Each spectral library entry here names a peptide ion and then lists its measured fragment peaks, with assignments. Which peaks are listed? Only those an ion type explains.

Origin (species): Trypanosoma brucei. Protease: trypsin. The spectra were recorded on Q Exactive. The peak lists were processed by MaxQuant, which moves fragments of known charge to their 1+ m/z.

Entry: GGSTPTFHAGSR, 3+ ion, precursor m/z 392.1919
110.0717 / 32 (immonium H)
115.0506 / 14 (b2)
120.0811 / 11 (immonium F)
161.0923 / 6 (int. ST-CO)
171.0767 / 12 (int. ST-H2O)
171.1129 / 13 (int. TP-CO)
175.1191 / 20 (y1)
181.0969 / 10 (int. TP-H2O)
184.0718 / 7 (b3-H2O)
189.0873 / 7 (int. ST)
199.1077 / 10 (int. TP)
202.0826 / 5 (b3)
285.1217 / 6 (b4-H2O)
319.1718 / 23 (y3)
390.2100 / 51 (y4)
527.2686 / 67 (y5)
674.3373 / 50 (y6)
757.3721 / 6 (y7-H2O)
775.3852 / 56 (y7)
854.4274 / 5 (y8-H2O)
872.4379 / 100 (y8)
955.4780 / 3 (y9-H2O)
973.4863 / 5 (y9)
1099.5266 / 3 (y11-H2O)
Match confidence: 99%